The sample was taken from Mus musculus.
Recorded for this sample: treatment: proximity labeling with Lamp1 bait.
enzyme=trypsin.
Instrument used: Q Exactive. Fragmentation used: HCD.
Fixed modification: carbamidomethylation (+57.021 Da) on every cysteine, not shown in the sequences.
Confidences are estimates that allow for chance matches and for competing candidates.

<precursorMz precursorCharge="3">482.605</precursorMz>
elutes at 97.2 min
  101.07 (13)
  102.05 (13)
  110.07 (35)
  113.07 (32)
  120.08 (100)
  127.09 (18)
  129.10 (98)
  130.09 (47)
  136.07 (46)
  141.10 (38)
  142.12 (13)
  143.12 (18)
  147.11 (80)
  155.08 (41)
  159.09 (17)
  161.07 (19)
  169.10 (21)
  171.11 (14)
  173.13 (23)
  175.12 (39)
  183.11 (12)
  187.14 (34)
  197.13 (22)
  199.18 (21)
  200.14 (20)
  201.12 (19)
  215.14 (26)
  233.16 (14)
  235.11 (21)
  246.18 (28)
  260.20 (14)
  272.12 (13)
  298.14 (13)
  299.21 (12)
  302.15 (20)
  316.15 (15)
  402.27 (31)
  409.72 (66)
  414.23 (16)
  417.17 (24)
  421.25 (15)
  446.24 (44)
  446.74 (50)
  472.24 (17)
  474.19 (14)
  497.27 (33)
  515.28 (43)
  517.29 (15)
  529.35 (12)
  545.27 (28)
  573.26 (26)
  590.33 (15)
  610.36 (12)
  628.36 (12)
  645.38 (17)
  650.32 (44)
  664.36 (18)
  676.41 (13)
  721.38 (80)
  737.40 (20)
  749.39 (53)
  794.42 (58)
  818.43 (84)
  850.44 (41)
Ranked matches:
#1 AKVN(+0.98)TIPGFDGVVK, 98%
Modifications: deamidation on N4
Molecular formula: C66H108N16O20
Backbone bonds with an ion: 12 of 13
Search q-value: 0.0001
Protein match: Propionyl-CoA carboxylase alpha chain, mitochondrial (Pcca, Q91ZA3)
Taxon: Mus musculus
Order taken from the database: A1-K2
Fragment ions:
immonium F 120.08
y1-H2O 129.10
y1-NH3 130.09
b3-H2O++ 141.10
y1 147.11
y3++ 173.13
b2-NH3 183.11
b2 200.14
y2 246.18
int(DGV) 272.12
int(VN(+0.98)T-H2O) 298.14
b3 299.21
int(PGF) 302.15
int(VN(+0.98)T) 316.15
y4 402.27
y8++ 409.72
b4 414.23
int(PGFD) 417.17
b5-H2O 497.27
b5 515.28
y5 517.29
int(PGFDGV) 573.26
b6-H2O 610.36
b6 628.36
y6 664.36
y7 721.38
y8 818.43